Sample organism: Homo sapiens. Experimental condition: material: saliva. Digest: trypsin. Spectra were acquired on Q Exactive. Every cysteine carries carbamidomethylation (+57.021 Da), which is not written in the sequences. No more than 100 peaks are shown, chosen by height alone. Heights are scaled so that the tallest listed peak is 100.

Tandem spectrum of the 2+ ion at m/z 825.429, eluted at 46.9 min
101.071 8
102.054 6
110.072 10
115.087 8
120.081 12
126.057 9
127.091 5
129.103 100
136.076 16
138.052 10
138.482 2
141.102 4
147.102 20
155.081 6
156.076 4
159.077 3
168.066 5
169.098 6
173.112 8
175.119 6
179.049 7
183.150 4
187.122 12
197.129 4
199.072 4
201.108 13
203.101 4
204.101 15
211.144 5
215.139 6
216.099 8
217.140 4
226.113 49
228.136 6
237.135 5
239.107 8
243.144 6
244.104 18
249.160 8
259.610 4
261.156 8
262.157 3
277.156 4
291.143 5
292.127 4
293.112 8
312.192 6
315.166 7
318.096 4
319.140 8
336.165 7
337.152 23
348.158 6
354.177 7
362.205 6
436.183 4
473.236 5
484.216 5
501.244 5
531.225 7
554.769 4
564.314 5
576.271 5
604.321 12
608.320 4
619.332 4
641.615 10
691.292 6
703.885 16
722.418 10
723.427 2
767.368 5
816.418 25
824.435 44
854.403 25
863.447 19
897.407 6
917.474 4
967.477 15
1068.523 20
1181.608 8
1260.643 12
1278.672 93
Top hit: ENKPLTLSNYQTNK (confidence 0.99)
Calculated monoisotopic mass: 1648.8420 Da | Share of listed intensity explained: 44% | Bonds covered: 9 of 13 | From protein: Cystatin-B (CSTB, P04080) | Position in protein: 76-89 | Neutral mass: 1648.843 Da | Peptide ends: one end was not made by the enzyme
Ion assignments:
261.156,y2+
362.205,y3+
767.368,y6+
854.403,y7+
967.477,y8+
1068.523,y9+
1181.608,y10+
1278.672,y11+
703.885,y12++
129.103,y1-H2O+
243.144,y2-H2O+
473.236,y4-NH3+
1260.643,y11-H2O+
354.177,b3-H2O+
564.314,b5-H2O+
102.054,a1+
216.099,a2+
816.418,p-H2O++
312.192,internal PLT
315.166,internal LSN
101.071,immonium Q
136.076,immonium Y
262.157,y2+ isotope